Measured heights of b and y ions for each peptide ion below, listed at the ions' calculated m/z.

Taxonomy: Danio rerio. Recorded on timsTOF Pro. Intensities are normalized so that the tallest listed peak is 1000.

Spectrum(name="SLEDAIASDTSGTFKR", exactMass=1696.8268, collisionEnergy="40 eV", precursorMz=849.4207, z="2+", productMz=[330.166, 445.193, 450.282, 516.230, 551.330, 608.352, 629.314, 695.383, 700.351, 787.383, 796.431, 911.458, 998.490, 1069.527, 1182.611, 1253.648, 1497.718], height=[813, 983, 746, 1000, 932, 407, 390, 695, 271, 390, 559, 186, 813, 390, 356, 322, 220], ann=["b3", "b4", "y3", "b5", "y4", "y5", "b6", "y6", "b7", "b8", "y7", "y8", "y9", "y10", "y11", "y12", "y14"])

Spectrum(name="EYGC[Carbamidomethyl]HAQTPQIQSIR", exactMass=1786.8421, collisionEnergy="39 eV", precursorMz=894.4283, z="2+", productMz=[350.135, 375.235, 503.294, 510.165, 616.378, 647.224, 718.261, 841.489, 846.320, 942.537, 947.368, 1070.595, 1141.632], height=[222, 796, 852, 370, 1000, 222, 222, 556, 556, 963, 833, 167, 500], ann=["b3", "y3", "y4", "b4", "y5", "b5", "b6", "y7", "b7", "y8", "b8", "y9", "y10"])

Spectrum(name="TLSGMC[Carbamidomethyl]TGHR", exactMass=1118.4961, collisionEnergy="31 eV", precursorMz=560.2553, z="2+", productMz=[369.199, 470.247, 630.278, 818.340, 905.372], height=[729, 229, 542, 1000, 771], ann=["y3", "y4", "y5", "y7", "y8"])

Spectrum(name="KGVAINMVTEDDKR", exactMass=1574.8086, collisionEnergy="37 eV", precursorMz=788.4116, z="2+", productMz=[285.192, 303.214, 356.229, 418.241, 469.313, 533.268, 583.356, 662.310, 714.397, 763.358, 813.465, 862.427, 993.467, 1043.555, 1107.510, 1158.582, 1220.594, 1273.609, 1291.631], height=[333, 624, 505, 452, 1000, 462, 269, 376, 409, 226, 538, 559, 376, 548, 194, 720, 226, 495, 97], ann=["b3", "y2", "b4", "y3", "b5", "y4", "b6", "y5", "b7", "y6", "b8", "y7", "y8", "b10", "y9", "b11", "y10", "b12", "y11"])

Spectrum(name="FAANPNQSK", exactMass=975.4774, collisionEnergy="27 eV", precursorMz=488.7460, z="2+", productMz=[219.113, 234.145, 290.150, 362.203, 404.193, 476.246, 501.246, 573.299, 687.342, 743.347, 758.379, 829.416, 830.379], height=[50, 85, 93, 78, 41, 37, 72, 1000, 136, 95, 122, 118, 41], ann=["b2", "y2", "b3", "y3", "b4", "y4", "b5", "y5", "y6", "b7", "y7", "y8", "b8"])

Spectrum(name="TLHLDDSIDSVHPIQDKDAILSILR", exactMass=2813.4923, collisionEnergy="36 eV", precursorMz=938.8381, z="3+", productMz=[352.198, 465.282, 580.309, 601.403, 636.370, 667.323, 695.336, 741.438, 772.391, 782.368, 785.524, 809.967, 836.420, 893.934, 895.452, 900.551, 903.018, 957.981, 960.531, 1010.479, 1015.495, 1017.073, 1028.646, 1060.589, 1097.511, 1118.103, 1175.616, 1196.579, 1232.158, 1271.732, 1300.688, 1333.638], height=[297, 338, 338, 311, 824, 581, 270, 1000, 514, 311, 324, 743, 135, 149, 135, 446, 676, 351, 324, 149, 581, 297, 122, 297, 473, 122, 797, 514, 635, 324, 432, 608], ann=["b3", "b4", "b5", "y5", "y11²⁺", "b12²⁺", "b6", "y13²⁺", "b14²⁺", "b7", "y7", "y14²⁺", "b15²⁺", "b16²⁺", "b8", "y8", "y16²⁺", "b17²⁺", "y17²⁺", "b9", "b18²⁺", "y18²⁺", "y9", "y19²⁺", "b10", "y20²⁺", "y21²⁺", "b11", "y22²⁺", "y11", "y23²⁺", "b12"])

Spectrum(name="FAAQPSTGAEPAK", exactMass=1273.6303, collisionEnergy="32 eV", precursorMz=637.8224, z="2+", productMz=[218.150, 219.113, 290.150, 315.203, 418.208, 444.245, 515.261, 515.282, 572.304, 602.293, 673.352, 703.341, 760.362, 760.384, 831.400, 857.436, 960.442, 985.495, 1056.532, 1127.569], height=[80, 91, 362, 239, 342, 148, 100, 154, 74, 66, 100, 142, 26, 151, 134, 1000, 54, 26, 26, 26], ann=["y2", "b2", "b3", "y3", "b4", "y4", "b5", "y5", "y6", "b6", "y7", "b7", "b8", "y8", "b9", "y9", "b10", "y10", "y11", "y12"])

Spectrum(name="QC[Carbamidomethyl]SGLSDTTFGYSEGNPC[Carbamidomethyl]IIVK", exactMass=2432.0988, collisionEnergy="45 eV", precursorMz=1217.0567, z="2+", productMz=[246.181, 289.096, 359.265, 376.129, 433.150, 472.349, 546.234, 633.266, 729.433, 748.293, 849.341, 900.497, 950.388, 1029.540, 1097.457, 1116.572, 1336.657], height=[455, 701, 1000, 545, 364, 351, 338, 532, 390, 260, 156, 338, 273, 117, 390, 130, 377], ann=["y2", "b2", "y3", "b3", "b4", "y4", "b5", "b6", "y6", "b7", "b8", "y8", "b9", "y9", "b10", "y10", "y12"])